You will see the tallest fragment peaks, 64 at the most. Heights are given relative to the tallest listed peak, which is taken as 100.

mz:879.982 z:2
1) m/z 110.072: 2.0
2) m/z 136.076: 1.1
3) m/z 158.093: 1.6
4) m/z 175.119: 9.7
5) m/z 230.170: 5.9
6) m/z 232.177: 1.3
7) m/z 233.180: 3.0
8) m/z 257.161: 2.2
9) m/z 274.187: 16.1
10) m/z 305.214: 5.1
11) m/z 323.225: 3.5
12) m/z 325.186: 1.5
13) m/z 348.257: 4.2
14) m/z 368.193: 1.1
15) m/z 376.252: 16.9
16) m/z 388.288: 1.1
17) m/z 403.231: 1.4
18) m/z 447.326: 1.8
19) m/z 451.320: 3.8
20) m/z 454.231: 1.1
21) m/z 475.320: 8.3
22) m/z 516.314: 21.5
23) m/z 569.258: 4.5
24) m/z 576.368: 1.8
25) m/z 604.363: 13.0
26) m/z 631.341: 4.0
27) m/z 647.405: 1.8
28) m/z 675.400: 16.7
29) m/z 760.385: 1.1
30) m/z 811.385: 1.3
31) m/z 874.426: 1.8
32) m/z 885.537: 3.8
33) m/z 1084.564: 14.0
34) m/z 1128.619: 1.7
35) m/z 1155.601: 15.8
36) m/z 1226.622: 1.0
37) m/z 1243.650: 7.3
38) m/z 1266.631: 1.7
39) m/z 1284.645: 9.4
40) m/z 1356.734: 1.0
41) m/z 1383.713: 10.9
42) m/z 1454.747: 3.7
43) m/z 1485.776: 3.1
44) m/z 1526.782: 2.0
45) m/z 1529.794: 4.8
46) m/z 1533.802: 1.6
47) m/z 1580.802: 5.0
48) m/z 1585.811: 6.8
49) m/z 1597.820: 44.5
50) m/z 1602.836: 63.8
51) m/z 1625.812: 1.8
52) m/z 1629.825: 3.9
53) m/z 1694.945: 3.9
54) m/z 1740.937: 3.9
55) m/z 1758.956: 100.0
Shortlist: {"[+304.2071]-AVEAPLNEDIEVR": "99%"}
Mods: a TMTpro tag on the N-terminus
Elemental formula: C70[13C]7H128N18[15N]2O26
Explained intensity: 64%
Cleavages seen: 11 of 12
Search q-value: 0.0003
Protein match: Complement C5 (C5, A0A9F5J254)
Protein positions: 1342-1354
Precursor neutral mass: 1757.949 Da
Fragment annotation: 158.093 y1-NH3, 175.119 y1, 257.161 y2-NH3, 274.187 y2, 305.214 intact tag, 325.186 internal PLN, 348.257 a1, 376.252 b1, 403.231 y3, 447.326 a2, 454.231 internal PLNE, 475.320 b2, 516.314 y4, 569.258 internal PLNED, 576.368 a3, 604.363 b3, 631.341 y5, 647.405 a4, 675.400 b4, 760.385 y6, 874.426 y7, 885.537 b6, 1084.564 y9, 1128.619 b8, 1155.601 y10, 1226.622 b9-NH3, 1243.650 b9, 1266.631 y11-H2O, 1284.645 y11, 1356.734 b10, 1383.713 y12, 1485.776 b11, 1758.956 parent

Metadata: Origin (species): Python bivittatus. Sample conditions: material: heart ventricle tissue; mixed: pooled feeding timepoints (TMT multiplex). Enzyme used for proteolysis: trypsin. Acquisition instrument: Q Exactive HF-X. Multiply charged fragments may be listed at their singly charged m/z, since the data were charge-deconvoluted.